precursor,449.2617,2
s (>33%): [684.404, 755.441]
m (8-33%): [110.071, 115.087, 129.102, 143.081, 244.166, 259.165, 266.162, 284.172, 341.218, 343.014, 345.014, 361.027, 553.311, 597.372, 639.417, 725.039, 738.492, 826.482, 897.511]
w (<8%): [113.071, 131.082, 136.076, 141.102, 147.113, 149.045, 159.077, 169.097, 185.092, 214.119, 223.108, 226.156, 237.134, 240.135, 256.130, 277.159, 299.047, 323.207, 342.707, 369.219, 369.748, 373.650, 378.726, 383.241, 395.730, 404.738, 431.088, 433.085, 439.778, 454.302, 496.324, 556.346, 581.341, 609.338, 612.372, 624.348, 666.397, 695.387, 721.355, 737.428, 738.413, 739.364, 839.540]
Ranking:
1. AAASTLVHK 99%
Mods: none
Calculated monoisotopic mass: 896.5080 Da
Error: +1.0 ppm
Matched intensity: 57%
Cleavages seen: 8 of 8
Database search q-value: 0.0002
Protein match: Poly(A) polymerase gamma (PAPOLG, Q9BWT3)
Location: 262-270
Protein's organism: Homo sapiens
Residues whose order the peaks leave open: none
Explained peaks: {"110.071": "imm(H)", "115.087": "a2", "129.102": "y1-H2O", "143.081": "b2", "147.113": "y1", "214.119": "b3", "237.134": "VH internal", "266.162": "y2-H2O", "284.172": "y2", "342.707": "y6++", "369.219": "y7-H2O++", "383.241": "y3", "404.738": "y8-H2O++", "496.324": "y4", "597.372": "y5", "666.397": "y6-H2O", "684.404": "y6", "737.428": "y7-H2O", "738.413": "y7-NH3", "755.441": "y7", "826.482": "y8", "897.511": "prec"}
Looks chimeric with: GTVGKLPPK, 2+, precursor 448.78. Ions: b2 159.077, y2 244.166, y3 341.218, y4 454.302, b6 556.346, y6 639.417, y7 738.492, y8 839.540

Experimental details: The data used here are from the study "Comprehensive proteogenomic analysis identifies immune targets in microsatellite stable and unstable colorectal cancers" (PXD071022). Derived from Homo sapiens. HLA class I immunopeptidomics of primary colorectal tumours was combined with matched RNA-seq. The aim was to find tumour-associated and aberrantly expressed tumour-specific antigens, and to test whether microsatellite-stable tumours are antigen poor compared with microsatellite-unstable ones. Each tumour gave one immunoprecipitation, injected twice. Sample conditions: material: primary tumor tissue (colon); clinical group: gastrointestinal stromal tumor; extract: HLA class I peptides (W6/32 immunoprecipitation). Protease digestion: not performed. The experiment used Orbitrap Ascend as its mass spectrometer.